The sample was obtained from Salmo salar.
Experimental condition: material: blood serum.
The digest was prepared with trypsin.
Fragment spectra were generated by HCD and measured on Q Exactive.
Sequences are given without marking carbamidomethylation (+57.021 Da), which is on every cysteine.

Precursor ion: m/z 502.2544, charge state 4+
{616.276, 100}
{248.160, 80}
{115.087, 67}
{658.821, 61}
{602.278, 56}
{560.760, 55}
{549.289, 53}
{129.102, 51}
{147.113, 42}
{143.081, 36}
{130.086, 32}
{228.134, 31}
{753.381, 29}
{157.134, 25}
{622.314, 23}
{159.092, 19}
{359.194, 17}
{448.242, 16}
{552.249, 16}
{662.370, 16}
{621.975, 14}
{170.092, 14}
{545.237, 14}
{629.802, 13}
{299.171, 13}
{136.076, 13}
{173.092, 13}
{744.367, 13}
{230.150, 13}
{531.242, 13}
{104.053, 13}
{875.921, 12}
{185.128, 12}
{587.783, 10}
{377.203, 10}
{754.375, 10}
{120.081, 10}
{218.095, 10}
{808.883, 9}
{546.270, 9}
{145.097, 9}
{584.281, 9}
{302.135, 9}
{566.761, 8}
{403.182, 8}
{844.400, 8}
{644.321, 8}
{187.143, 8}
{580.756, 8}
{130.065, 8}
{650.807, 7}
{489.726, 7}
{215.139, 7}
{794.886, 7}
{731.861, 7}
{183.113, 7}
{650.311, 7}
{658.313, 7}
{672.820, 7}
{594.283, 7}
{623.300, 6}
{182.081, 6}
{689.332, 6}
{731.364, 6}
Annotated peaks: y1 at 147.11, y2 at 248.16, y3 at 377.20, y4 at 448.24, y5 at 549.29, y6 at 662.37, y14(2+) at 753.38, y16(2+) at 875.92, b2 at 143.08, y1-H2O at 129.10, y1-NH3 at 130.09, y2-H2O at 230.15, y3-H2O at 359.19, y14-H2O(2+) at 744.37, a2 at 115.09, int AIN at 299.17, int TAE at 302.14, int TAET at 403.18, immonium M at 104.05
Assignment: AAINMPAELGPQIITAETK and a calcium ion in place of two protons (+37.947 Da), position not fixed by the fragments (high, 90%)